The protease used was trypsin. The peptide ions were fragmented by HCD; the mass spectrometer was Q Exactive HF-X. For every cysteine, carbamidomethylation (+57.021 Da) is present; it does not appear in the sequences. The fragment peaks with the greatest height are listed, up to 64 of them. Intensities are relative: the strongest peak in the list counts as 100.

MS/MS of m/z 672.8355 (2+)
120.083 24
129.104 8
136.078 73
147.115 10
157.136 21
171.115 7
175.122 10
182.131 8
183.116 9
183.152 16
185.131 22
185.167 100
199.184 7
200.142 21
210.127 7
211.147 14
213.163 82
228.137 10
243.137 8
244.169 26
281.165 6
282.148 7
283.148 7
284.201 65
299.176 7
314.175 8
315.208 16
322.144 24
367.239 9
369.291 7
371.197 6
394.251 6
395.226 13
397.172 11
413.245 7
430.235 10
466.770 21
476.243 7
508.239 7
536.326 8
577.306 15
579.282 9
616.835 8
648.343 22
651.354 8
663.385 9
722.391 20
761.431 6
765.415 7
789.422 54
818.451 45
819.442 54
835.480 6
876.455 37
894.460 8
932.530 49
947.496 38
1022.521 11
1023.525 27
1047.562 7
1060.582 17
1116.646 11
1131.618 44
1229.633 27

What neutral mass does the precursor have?
It comes to 1343.656 Da, via (m/z − 1.00728) × 2.

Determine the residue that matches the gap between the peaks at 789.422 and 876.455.
Difference 87.033, in line with serine (S) (residue mass 87.032).

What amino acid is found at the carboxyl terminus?
R (arginine).

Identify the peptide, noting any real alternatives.
TGYFSPLAMMAR
Match probability: 99%
Other candidates: none found

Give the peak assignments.
120.083,Imm-F
136.078,Imm-Y
175.122,y1
322.144,b3
508.239,y4
579.282,y5
789.422,y7
876.455,y8
1023.525,y9
Probable second peptide in the scan: LVALEGLAFDAPK/2 at m/z 672.39, with y1 147.115, b2 213.163, y2 244.169, b3 284.201, y3 315.208, y4 430.235, y5 577.306, y6 648.343, y7 761.431, y8 818.451, y9 947.496, y10 1060.582, y11 1131.618